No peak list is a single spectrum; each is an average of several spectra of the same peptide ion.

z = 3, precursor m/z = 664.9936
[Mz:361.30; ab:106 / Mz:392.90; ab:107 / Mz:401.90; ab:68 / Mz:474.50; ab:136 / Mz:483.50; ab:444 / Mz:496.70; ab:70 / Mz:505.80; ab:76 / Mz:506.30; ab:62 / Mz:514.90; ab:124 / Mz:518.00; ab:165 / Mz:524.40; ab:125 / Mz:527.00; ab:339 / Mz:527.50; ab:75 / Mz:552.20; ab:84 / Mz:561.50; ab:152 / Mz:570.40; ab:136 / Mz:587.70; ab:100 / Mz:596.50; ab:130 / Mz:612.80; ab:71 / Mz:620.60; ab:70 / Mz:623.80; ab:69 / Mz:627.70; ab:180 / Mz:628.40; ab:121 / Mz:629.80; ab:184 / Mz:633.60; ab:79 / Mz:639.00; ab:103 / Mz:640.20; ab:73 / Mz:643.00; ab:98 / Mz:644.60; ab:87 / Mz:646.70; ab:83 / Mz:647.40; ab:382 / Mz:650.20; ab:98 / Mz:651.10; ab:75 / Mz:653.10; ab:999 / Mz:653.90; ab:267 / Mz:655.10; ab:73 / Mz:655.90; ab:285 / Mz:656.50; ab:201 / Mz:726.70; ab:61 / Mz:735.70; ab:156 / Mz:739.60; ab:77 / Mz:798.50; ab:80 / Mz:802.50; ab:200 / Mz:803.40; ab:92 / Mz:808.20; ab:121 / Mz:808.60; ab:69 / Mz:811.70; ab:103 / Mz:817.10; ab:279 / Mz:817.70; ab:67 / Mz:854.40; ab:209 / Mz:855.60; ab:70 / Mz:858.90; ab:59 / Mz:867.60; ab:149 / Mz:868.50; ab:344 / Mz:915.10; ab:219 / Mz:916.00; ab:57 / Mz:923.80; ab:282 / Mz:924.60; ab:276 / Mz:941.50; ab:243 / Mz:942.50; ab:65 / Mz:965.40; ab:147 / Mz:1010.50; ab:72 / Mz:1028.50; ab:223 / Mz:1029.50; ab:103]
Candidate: QRPTATFYSSDNTYTLK - 0.99
Modified residues: none | Formula: C88H133N23O30 | Monoisotopic mass: 1991.9589 Da | Matched intensity: 45% | Bonds covered: 8 of 16 | Protein's organism: Schizosaccharomyces pombe | Order not fixed by the main ion series: Q1-F7, N12-T13, L16-K17
Peak assignments: y3 361.30; b7^2 401.90; b8-H2O^2 474.50; b8^2 483.50; y9-H2O^2 505.80; y9^2 514.90; b9-H2O^2 518.00; y4 524.40; b9^2 527.00; b10-H2O^2 561.50; b10^2 570.40; y10^2 596.50; b11^2 627.70; b13^2 735.70; y6 739.60; b7 802.50; b7 iso1 803.40; b14^2 817.10; y7 854.40; y7 iso1 855.60; b15^2 867.60; b16-H2O^2 915.10; y8 941.50; y8 iso1 942.50; b8 965.40; y9-H2O 1010.50; y9 1028.50; y9 iso1 1029.50

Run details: The material is from Schizosaccharomyces pombe. Fragmentation = CID. Fragment tolerance: 0.5 m/z.